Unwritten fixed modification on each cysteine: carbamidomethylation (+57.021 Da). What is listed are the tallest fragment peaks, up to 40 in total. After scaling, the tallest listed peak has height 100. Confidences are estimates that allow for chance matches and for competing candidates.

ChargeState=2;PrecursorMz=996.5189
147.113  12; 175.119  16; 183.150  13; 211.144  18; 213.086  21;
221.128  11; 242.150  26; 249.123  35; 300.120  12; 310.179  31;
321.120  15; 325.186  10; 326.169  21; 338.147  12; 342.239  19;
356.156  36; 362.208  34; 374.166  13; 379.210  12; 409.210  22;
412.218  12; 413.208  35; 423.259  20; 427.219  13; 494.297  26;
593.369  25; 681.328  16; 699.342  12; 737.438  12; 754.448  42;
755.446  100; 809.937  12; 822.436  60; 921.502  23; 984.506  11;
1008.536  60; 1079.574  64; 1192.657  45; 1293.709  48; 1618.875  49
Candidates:
1) AGGTSPDLTLASVGGDVALYK [99%]
Calculated monoisotopic mass: 1991.0211 Da
Mass error: +1.1 ppm
Share of listed intensity explained: 59%
Backbone bonds with an ion: 12 of 20
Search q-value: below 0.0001
Neutral mass: 1991.023 Da
Residues whose order the peaks leave open: A1-S5, P6-L8, G14-D16
What each peak is:
| m/z | ion |
|---|---|
| 147.113 | y1 |
| 213.086 | int. PD |
| 300.120 | int. SPD |
| 310.179 | y2 |
| 326.169 | int. PDL |
| 356.156 | b5-H2O |
| 374.166 | b5 |
| 423.259 | y3 |
| 427.219 | int. PDLT |
| 494.297 | y4 |
| 593.369 | y5 |
| 681.328 | b8-H2O |
| 699.342 | b8 |
| 809.937 | y16++ |
| 822.436 | y8 |
| 921.502 | y9 |
| 984.506 | b11 |
| 1008.536 | y10 |
| 1079.574 | y11 |
| 1192.657 | y12 |
| 1293.709 | y13 |
| 1618.875 | y16 |

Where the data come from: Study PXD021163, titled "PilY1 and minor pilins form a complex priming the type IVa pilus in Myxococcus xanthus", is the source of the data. The sample material stems from Myxococcus xanthus DK 1622. Experimental condition: strain: DK1622 derivative. Protease used: trypsin. Recorded on Q Exactive.